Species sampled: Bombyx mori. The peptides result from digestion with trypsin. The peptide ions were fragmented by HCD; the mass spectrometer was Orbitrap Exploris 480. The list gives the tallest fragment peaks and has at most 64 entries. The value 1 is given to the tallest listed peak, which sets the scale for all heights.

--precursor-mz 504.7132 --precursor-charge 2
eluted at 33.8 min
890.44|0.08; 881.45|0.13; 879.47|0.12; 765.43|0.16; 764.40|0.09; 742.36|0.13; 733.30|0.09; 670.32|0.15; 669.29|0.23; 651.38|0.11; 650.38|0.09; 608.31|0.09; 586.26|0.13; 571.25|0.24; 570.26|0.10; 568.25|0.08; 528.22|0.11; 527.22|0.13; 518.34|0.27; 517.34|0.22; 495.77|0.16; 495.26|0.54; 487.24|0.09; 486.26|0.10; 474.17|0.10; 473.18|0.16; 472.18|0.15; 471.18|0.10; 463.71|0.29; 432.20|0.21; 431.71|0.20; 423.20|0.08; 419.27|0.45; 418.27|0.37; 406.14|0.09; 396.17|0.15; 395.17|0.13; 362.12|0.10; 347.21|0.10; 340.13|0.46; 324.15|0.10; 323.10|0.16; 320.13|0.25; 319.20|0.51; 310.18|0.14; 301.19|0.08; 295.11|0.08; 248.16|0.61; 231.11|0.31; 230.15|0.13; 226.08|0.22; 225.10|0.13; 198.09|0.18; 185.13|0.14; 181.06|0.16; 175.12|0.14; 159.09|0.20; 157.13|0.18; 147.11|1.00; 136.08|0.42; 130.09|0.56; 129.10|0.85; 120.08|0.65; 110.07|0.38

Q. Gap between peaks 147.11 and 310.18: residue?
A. The two peaks differ by 163.07; this matches tyrosine (Y), residue mass 163.06.

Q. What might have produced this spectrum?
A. QFM[Oxidation]EM[Oxidation]YK
Confidence: 98%

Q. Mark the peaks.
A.
mz,ion
120.08,immonium F
129.10,y1-H2O
130.09,y1-NH3
136.08,immonium Y
147.11,y1
310.18,y2
406.14,b3-NH3
568.25,y4-H2O
586.26,y4
669.29,y5-CH4SO
733.30,y5

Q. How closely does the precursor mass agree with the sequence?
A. +2.6 ppm, based on a calculated m/z of 504.7119.

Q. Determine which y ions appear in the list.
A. y1, y2, y4 and y5.